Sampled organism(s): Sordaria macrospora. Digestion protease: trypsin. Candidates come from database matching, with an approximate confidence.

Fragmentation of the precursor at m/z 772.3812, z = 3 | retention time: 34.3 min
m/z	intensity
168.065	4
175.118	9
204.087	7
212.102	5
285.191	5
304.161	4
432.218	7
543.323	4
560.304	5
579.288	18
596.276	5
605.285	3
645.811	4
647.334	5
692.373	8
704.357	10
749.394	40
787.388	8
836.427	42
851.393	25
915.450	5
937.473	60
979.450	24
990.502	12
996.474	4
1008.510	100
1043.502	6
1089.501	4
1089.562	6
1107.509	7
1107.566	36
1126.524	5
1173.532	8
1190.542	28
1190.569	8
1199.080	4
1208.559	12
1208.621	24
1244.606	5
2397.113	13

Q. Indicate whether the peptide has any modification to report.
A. Yes. Modification(s): oxidation on M9.

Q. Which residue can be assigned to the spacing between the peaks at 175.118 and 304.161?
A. The interval measures 129.043 and matches glutamate (E), residue mass 129.043.

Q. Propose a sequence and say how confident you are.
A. KGVSSTSGM(+15.99)QQTVATSGLFQER, 99%

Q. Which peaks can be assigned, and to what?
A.
y_1: 175.118
b_3: 285.191
y_2: 304.161
y_3: 432.218
b_6: 560.304
y_4: 579.288
b_7: 647.334
y_5: 692.373
b_8: 704.357
y_6: 749.394
b_9-CH4SO: 787.388
y_7: 836.427
b_9: 851.393
b_10-CH4SO: 915.450
y_8: 937.473
b_10: 979.450
y_9-H2O: 990.502
y_9: 1008.510
b_11-H2O: 1089.501
y_10-H2O: 1089.562
b_11: 1107.509
b_12-H2O: 1190.542
b_12: 1208.559
y_11: 1208.621

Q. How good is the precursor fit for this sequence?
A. From the calculated m/z, 772.3814, an error of -0.2 ppm follows.

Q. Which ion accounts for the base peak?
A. That's y_9 at m/z 1008.510, in other words the last 9 residues (ATSGLFQER), charge 1+.

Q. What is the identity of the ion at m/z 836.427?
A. The ion observed at m/z 836.427 is y_7. It represents the last 7 residues (SGLFQER), charge 1+.